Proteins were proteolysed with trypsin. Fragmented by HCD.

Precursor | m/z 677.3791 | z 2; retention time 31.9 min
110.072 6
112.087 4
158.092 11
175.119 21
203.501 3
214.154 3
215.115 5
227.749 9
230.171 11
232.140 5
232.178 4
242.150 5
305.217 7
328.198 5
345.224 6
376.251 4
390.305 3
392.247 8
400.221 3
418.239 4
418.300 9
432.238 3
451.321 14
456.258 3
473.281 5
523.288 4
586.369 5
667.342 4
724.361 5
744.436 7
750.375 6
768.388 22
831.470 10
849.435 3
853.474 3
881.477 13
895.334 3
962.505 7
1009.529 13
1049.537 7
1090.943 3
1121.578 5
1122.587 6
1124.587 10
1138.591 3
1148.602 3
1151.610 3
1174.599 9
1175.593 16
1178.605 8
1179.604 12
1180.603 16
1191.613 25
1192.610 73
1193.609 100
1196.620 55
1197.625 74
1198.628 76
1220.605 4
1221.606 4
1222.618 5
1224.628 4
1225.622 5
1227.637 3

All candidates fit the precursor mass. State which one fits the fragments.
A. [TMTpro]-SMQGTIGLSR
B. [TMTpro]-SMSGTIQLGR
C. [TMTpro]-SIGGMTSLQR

Final answer: B, [TMTpro]-SMSGTIQLGR. Matches among the b and y ions: 5 for A, 14 for B and 4 for C.

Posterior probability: 99%
Fragment matches: {"y(1)": 175.119, "y(2)": 232.140, "y(3)": 345.224, "y(4)": 473.281, "y(5)": 586.369, "y(7)": 744.436, "y(8)": 831.470, "y(9)": 962.505, "b(1)": 392.247, "b(2)": 523.288, "b(4)": 667.342, "b(5)": 768.388, "b(6)": 881.477, "b(7)": 1009.529, "y(1)-NH3": 158.092, "y(2)-NH3": 215.115, "y(3)-NH3": 328.198, "y(4)-NH3": 456.258, "b(5)-H2O": 750.375, "a(6)": 853.474, "Imm-R-NH3": 112.087, "intact tag": 305.217}